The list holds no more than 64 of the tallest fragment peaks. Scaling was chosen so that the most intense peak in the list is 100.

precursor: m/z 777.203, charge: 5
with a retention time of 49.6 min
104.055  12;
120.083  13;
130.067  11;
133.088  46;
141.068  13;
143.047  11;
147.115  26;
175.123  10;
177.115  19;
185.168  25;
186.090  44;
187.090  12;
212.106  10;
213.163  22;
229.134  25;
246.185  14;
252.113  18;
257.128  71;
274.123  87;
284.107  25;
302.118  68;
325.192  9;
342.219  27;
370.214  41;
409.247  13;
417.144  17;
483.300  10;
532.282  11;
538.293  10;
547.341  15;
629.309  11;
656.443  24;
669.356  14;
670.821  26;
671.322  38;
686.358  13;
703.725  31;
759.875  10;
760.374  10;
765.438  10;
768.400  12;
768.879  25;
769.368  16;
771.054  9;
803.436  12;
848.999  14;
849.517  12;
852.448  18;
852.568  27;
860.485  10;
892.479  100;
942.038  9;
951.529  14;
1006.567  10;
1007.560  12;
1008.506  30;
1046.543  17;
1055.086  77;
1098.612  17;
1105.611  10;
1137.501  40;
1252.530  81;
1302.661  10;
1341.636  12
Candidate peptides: {"GGAAIIFADHGN[-17.0265]SETM[+15.9949]TTPEGEPHTAHTTVPVPVIVTK": "very low, 30%"}
Precursor neutral mass: 3880.979 Da
Peak annotations: y1 147.115; y6 656.443; y8 852.568; y16^2 848.999; y18^2 942.038; y19^2 1006.567; y20^2 1055.086; y20^3 703.725; y21^2 1105.611; b3 186.090; b4 257.128; b5 370.214; b6 483.300; a4 229.134; a5 342.219; Imm-M 104.055; Imm-F 120.083

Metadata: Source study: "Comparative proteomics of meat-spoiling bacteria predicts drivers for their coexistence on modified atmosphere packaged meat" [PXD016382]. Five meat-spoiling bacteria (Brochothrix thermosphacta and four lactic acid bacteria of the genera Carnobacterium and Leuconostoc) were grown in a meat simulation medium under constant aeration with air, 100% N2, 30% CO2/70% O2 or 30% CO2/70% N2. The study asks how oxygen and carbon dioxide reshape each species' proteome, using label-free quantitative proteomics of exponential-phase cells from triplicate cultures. Experimental condition: material: bacterial cells; medium: meat simulation medium; time: exponential growth phase. enzyme=trypsin. Acquisition details: instrument Q Exactive HF-X, fragmentation HCD.